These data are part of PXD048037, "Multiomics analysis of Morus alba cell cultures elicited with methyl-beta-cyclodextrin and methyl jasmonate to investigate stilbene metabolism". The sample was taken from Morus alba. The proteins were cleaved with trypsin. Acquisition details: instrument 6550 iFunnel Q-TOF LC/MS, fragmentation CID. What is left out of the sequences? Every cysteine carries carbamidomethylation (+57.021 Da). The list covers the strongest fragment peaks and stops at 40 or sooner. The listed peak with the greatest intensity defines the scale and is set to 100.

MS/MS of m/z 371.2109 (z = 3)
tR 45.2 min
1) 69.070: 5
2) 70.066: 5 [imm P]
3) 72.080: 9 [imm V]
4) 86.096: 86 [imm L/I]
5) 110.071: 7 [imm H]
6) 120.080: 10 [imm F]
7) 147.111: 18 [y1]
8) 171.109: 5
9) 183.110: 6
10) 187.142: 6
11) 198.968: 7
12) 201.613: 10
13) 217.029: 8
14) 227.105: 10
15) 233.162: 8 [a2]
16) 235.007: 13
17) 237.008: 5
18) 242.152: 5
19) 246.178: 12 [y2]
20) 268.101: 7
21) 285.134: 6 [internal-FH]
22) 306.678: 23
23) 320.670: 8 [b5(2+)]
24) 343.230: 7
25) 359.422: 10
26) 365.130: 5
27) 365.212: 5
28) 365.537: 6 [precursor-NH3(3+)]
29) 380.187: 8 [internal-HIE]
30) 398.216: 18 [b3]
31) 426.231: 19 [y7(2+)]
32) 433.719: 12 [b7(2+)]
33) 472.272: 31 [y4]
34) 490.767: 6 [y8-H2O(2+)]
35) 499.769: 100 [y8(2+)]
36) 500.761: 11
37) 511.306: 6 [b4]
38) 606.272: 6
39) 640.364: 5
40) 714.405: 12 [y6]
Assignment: LFHIEPEVK
Chance of being right: 99%
Not ruled out: none
Mods: none
Molecular formula: C53H82N12O14
Monoisotopic mass: 1110.6073 Da
Share of listed intensity explained: 71%
Protein match: Protein disulfide-isomerase (L484_007658, W9RV77)
Residues the ladder does not order: P6-E7